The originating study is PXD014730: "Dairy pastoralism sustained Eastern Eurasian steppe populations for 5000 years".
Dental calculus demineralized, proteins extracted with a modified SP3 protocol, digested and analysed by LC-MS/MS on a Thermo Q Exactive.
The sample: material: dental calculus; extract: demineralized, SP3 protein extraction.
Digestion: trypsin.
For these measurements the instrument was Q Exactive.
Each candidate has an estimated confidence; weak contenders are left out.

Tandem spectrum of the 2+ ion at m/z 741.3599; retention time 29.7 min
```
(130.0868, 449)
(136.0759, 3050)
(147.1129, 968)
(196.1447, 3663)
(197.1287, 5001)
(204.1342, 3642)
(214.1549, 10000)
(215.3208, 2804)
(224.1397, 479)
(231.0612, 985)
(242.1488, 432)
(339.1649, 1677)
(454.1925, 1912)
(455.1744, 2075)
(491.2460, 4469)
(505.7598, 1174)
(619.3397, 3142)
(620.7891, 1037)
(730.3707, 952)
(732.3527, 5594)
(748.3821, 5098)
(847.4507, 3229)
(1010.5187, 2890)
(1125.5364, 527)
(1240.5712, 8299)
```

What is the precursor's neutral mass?
1480.705 Da [(m/z − 1.00728) × 2].

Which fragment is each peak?
y1: 147.1129
y2: 204.1342
y5: 491.2460
y6: 619.3397
y7: 748.3821
y8: 847.4507
y9: 1010.5187
y9 2+: 505.7598
y10: 1125.5364
y11: 1240.5712
y11 2+: 620.7891
b2: 242.1488
y1-NH3: 130.0868
y7-H2O: 730.3707
b2-H2O: 224.1397
b3-H2O: 339.1649
b4-H2O: 454.1925
b4-NH3: 455.1744
a2: 214.1549
precursor-H2O 2+: 732.3527
int(N(+0.98)D): 231.0612
immonium Y: 136.0759

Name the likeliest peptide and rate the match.
QIN(+0.98)DYVEKGTQ(+0.98)GK
Estimated probability: 99%

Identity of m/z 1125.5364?
m/z 1125.5364 corresponds to y10, i.e. the last 10 residues (DYVEKGTQGK), charge 1+.

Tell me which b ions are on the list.
b2.

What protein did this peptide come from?
Alpha-1-antitrypsin (SERPINA1, P01009), residues 180 to 192.

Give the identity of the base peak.
The ion a2 gives the peak at m/z 214.1549; it corresponds to the first 2 residues (QI), charge 1+, minus CO.